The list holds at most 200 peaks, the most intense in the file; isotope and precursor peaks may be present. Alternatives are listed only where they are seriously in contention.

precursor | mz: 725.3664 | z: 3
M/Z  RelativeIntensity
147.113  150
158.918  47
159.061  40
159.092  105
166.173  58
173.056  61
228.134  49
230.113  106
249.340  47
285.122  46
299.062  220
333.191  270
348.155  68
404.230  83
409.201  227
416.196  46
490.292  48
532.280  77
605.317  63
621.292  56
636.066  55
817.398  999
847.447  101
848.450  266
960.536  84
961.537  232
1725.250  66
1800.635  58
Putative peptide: GDIPSYIAVQEALPDDTIEK
Assignment confidence: 0.90
Could also be: -
PTMs: none
Formula: C96H152N22O35
Bond coverage: 6 of 19
Protein's organism: Caenorhabditis elegans
Precursor neutral mass: 2173.077 Da
Order taken from the database: G1-D2, I3-A8, V9-L13, P14-D15, T17-E19
Fragment annotation:
147.113 y1
490.292 y4
605.317 y5
409.201 y7^2
173.056 b2
817.398 b8
621.292 y11-NH3^2
228.134 VQ internal
348.155 PSY internal
532.280 PSYIA internal

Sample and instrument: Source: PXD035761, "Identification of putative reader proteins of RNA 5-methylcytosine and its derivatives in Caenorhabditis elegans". Organism of origin: Caenorhabditis elegans. Recorded for this sample: material: whole worm lysate, RNA bait pulldown; time: gravid adult; medium: NGM plates with E. coli HB101. Protein digestion was performed with trypsin. The instrument was Q Exactive. These are deconvoluted peaks, so an ion of higher charge, the precursor included, can appear at its 1+ m/z.